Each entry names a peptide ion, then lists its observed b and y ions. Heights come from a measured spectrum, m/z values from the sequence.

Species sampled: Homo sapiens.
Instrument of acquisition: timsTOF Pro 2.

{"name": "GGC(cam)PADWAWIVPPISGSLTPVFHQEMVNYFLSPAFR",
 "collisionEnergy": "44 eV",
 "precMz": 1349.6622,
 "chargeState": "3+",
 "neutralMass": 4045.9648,
 "mz_values": [558.198, 744.277, 815.314, 1001.393, 1041.517, 1092.041, 1114.478, 1213.546, 1213.636, 1220.609, 1287.634, 1352.155, 1417.720, 1467.255, 1523.797, 1652.355],
 "intensity_values": [100, 71, 65, 75, 16, 43, 36, 68, 17, 16, 94, 17, 16, 70, 75, 33],
 "label": ["b6", "b7", "b8", "b9", "y17++", "y18++", "b10", "b11", "y10", "y21++", "b24++", "b25++", "y25++", "y26++", "y27++", "y29++"]}

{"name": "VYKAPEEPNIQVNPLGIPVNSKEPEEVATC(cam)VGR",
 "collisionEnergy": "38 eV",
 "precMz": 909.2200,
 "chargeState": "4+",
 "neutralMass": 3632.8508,
 "mz_values": [263.139, 296.647, 391.234, 409.208, 462.271, 491.239, 514.756, 559.269, 559.324, 571.298, 592.287, 635.327, 663.324, 684.862, 687.838, 688.366, 741.883, 762.393, 788.375, 790.409, 817.409, 846.951, 875.462, 886.436, 932.004, 942.978, 971.489, 1020.478, 1028.031, 1028.505, 1076.557, 1117.531, 1130.602, 1133.578, 1141.589, 1183.113, 1246.573, 1247.142, 1269.647, 1368.716, 1374.668, 1461.700, 1473.753, 1482.759],
 "intensity_values": [37, 25, 16, 46, 53, 47, 9, 34, 37, 22, 22, 44, 31, 24, 56, 8, 8, 18, 21, 21, 23, 19, 9, 76, 9, 19, 51, 27, 78, 27, 100, 28, 9, 8, 32, 28, 35, 43, 9, 9, 19, 41, 18, 10],
 "label": ["b2", "y5++", "b3", "b7++", "b4", "y4", "b9++", "y10++", "b5", "b10++", "y5", "b11++", "y6", "b12++", "y12++", "b6", "b13++", "y7", "y14++", "b14++", "b7", "b15++", "b16++", "y16++", "b17++", "y17++", "y18++", "y9", "y19++", "b9", "y20++", "y10", "b21++", "y21++", "b10", "y22++", "y11", "y23++", "b11", "b12", "y12", "y13", "y27++", "b13"]}

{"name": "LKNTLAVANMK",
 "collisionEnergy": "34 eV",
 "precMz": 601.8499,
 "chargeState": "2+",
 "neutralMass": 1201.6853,
 "mz_values": [278.153, 457.277, 463.233, 562.302, 633.339, 746.423, 847.471, 961.514],
 "intensity_values": [12, 36, 31, 100, 25, 12, 11, 21],
 "label": ["y2", "b4", "y4", "y5", "y6", "y7", "y8", "y9"]}

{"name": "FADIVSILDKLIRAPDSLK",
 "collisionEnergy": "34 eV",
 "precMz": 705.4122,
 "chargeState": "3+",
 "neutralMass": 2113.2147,
 "mz_values": [219.113, 334.140, 347.229, 447.224, 462.256, 546.292, 559.309, 570.859, 628.372, 630.346, 684.914, 741.456, 746.408, 784.972, 786.447, 834.506, 884.504, 891.048, 899.531, 928.020, 948.562, 984.080, 984.562, 1012.615, 1140.710, 1255.737, 1368.821, 1568.937],
 "intensity_values": [15, 59, 46, 57, 36, 26, 21, 27, 100, 8, 40, 19, 35, 40, 17, 59, 14, 8, 23, 53, 7, 58, 33, 9, 17, 8, 7, 7],
 "label": ["b2", "b3", "y3", "b4", "y4", "b5", "y5", "y10++", "y11++", "y6", "y12++", "y13++", "b7", "y14++", "y7", "y15++", "b16++", "y16++", "y8", "b17++", "y17++", "y18++", "b18++", "y9", "y10", "y11", "y12", "y14"]}

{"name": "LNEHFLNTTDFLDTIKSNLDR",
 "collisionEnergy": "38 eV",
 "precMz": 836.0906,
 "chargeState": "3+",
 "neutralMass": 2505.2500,
 "mz_values": [366.704, 423.246, 473.769, 485.243, 494.236, 517.273, 531.283, 587.825, 593.280, 604.305, 641.304, 666.815, 723.357, 732.400, 754.388, 769.396, 780.870, 845.484, 868.431, 876.942, 946.532, 1007.018, 1052.521, 1061.559, 1070.526, 1075.547, 1140.069, 1174.643, 1332.622],
 "intensity_values": [100, 22, 20, 37, 42, 57, 10, 20, 22, 45, 26, 17, 11, 20, 22, 38, 20, 54, 10, 21, 18, 21, 20, 33, 37, 23, 40, 12, 21],
 "label": ["y6++", "y7++", "y8++", "b8++", "b4", "y4", "y9++", "y10++", "b10++", "y5", "b5", "b11++", "b12++", "y6", "b6", "y13++", "b13++", "y7", "b7", "y15++", "y8", "y17++", "b18++", "y9", "b9", "y18++", "y19++", "y10", "b11"]}

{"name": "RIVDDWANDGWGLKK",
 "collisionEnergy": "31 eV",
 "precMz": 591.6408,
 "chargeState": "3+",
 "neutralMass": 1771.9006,
 "mz_values": [275.208, 344.711, 369.261, 393.201, 402.224, 428.719, 445.313, 459.246, 484.288, 494.764, 587.804, 599.315, 631.393, 645.317, 688.414, 693.315, 785.394, 803.441, 856.431, 917.484, 970.474, 988.521, 1085.501, 1142.522],
 "intensity_values": [35, 39, 32, 44, 8, 26, 29, 52, 69, 19, 15, 100, 8, 9, 62, 71, 35, 24, 44, 75, 35, 34, 19, 15],
 "label": ["y2", "y6++", "b3", "b6++", "y7++", "b7++", "y4", "y8++", "b4", "y9++", "y10++", "b5", "y5", "y11++", "y6", "b12++", "b6", "y7", "b7", "y8", "b8", "y9", "b9", "b10"]}

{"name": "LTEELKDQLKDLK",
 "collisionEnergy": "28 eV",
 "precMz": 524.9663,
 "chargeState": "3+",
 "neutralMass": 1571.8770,
 "mz_values": [260.197, 308.705, 375.224, 473.224, 494.295, 503.319, 550.837, 586.308, 615.359, 616.403, 657.351, 679.880, 714.403, 730.404, 744.461, 859.488, 957.489, 987.583, 1070.573, 1229.710],
 "intensity_values": [59, 62, 36, 10, 53, 11, 46, 33, 24, 56, 70, 45, 31, 100, 10, 63, 12, 24, 35, 20],
 "label": ["y2", "y5++", "y3", "b4", "y8++", "y4", "y9++", "b5", "y10++", "y5", "b11++", "y11++", "b6", "y12++", "y6", "y7", "b8", "y8", "b9", "y10"]}

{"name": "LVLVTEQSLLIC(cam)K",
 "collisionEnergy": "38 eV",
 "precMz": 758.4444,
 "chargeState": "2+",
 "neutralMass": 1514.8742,
 "mz_values": [307.143, 326.244, 420.228, 425.312, 533.312, 646.396, 655.403, 733.428, 861.486, 870.493, 983.577, 990.529, 1091.577, 1190.645, 1303.729, 1402.797],
 "intensity_values": [100, 23, 37, 28, 34, 24, 19, 19, 23, 9, 8, 56, 20, 29, 8, 24],
 "label": ["y2", "b3", "y3", "b4", "y4", "y5", "b6", "y6", "y7", "b8", "b9", "y8", "y9", "y10", "y11", "y12"]}

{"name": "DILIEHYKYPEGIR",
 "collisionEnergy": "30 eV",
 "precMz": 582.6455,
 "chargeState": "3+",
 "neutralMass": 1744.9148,
 "mz_values": [286.164, 342.202, 345.224, 367.695, 474.267, 571.320, 581.804, 646.325, 702.867, 721.388, 734.383, 759.409, 862.478, 1025.542, 1162.600, 1291.643],
 "intensity_values": [63, 19, 18, 18, 57, 58, 54, 100, 43, 33, 20, 34, 10, 41, 10, 18],
 "label": ["y5++", "b3", "y3", "y6++", "y4", "y5", "y9++", "y10++", "y11++", "b6", "y6", "y12++", "y7", "y8", "y9", "y10"]}